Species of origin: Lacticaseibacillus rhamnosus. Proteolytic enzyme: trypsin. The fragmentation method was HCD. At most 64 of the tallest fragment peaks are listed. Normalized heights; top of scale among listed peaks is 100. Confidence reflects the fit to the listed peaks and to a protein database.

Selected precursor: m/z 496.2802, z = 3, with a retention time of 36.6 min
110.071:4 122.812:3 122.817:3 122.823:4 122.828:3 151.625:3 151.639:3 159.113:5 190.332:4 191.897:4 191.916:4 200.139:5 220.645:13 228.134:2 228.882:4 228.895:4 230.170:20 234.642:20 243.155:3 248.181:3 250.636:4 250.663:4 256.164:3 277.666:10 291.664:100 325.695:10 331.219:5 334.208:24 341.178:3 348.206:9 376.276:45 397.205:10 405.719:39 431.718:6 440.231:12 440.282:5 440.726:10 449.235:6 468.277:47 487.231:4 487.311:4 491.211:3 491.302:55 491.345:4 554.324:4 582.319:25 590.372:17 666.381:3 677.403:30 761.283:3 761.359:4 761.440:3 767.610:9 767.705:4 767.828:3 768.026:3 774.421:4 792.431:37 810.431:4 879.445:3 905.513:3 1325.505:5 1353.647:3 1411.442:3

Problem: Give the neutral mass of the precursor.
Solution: 1485.819 Da. Working: subtract the proton mass 1.00728 from the m/z, then multiply by 3.

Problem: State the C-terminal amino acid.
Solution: K (lysine).

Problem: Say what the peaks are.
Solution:
b3^2: 291.664
y2: 491.302
b2: 468.277
y1: 376.276
b5^2: 405.719
y5: 792.431
y4: 677.403
b3: 582.319
intact tag: 230.170
b2^2: 234.642
y3: 590.372
b6-H2O^2: 440.231
b5-NH3^2: 397.205
b6-NH3^2: 440.726
b4^2: 348.206
b6^2: 449.235
b1: 331.219
internal-NI-CO: 200.139
a2: 440.282
imm H: 110.071
a3: 554.324
y5-H2O: 774.421
b5: 810.431
y6: 905.513
b6-H2O: 879.445
internal-NI: 228.134

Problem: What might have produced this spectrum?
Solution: [+229.1629]-THNIDSVDK[+229.1629] - 99%

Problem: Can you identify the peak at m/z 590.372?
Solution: The signal at m/z 590.372 corresponds to y3, namely the last 3 residues (VDK), charge 1+.

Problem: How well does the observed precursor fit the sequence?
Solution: The expected m/z is 496.2804, making the error -0.4 ppm.

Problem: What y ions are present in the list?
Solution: y1, y2, y3, y4, y5 and y6.

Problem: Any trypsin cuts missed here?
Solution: The peptide contains none.